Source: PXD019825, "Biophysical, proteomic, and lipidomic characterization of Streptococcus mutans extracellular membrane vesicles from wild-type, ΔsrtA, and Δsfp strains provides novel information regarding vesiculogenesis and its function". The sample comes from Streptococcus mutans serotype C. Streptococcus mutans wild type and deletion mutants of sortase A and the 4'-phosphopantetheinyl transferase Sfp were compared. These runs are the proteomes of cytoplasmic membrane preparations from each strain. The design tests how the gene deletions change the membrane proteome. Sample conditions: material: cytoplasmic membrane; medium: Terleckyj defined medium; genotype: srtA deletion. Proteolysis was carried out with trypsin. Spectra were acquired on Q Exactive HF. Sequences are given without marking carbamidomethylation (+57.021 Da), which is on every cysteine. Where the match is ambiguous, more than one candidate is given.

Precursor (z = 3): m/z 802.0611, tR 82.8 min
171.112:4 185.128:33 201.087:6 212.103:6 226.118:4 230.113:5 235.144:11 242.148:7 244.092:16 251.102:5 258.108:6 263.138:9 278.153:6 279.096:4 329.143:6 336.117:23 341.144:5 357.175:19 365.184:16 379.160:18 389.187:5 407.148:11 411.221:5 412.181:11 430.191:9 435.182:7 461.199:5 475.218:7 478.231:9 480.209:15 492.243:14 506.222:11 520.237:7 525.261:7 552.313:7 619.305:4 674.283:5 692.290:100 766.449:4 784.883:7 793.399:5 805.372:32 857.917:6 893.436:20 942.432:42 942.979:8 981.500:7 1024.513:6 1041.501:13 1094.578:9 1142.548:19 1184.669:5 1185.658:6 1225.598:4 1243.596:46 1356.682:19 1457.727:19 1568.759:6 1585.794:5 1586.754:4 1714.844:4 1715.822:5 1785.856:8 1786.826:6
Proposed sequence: LAGDYVAEQTITTVHLPDDSMK
ID confidence: 99%
Alternatives: none
Modifications: none; Calculated monoisotopic mass: 2403.1628 Da; Mass error: -0.5 ppm; Intensity explained: 79%; Species: Streptococcus mutans
Ion assignments:
278.153	y(2)
365.184	y(3)
480.209	y(4)
692.290	y(6)
805.372	y(7)
942.432	y(8)
1041.501	y(9)
1142.548	y(10)
1243.596	y(11)
1356.682	y(12)
1457.727	y(13)
1585.794	y(14)
793.399	y(14) 2+
1714.844	y(15)
857.917	y(15) 2+
1785.856	y(16)
893.436	y(16) 2+
942.979	y(17) 2+
1024.513	y(18) 2+
185.128	b(2)
242.148	b(3)
357.175	b(4)
520.237	b(5)
619.305	b(6)
674.283	y(6)-H2O
1225.598	y(11)-H2O
1568.759	y(14)-NH3
784.883	y(14)-NH3 2+
492.243	a(5)
171.112	int(VA)
201.087	int(AE)
212.103	int(QT-H2O)
230.113	int(QT)
235.144	int(YV-CO)
244.092	int(AGD)
251.102	int(DY-CO)
258.108	int(EQ)
263.138	int(YV)
279.096	int(DY)
329.143	int(AEQ)
336.117	int(GDY)
430.191	int(AEQT)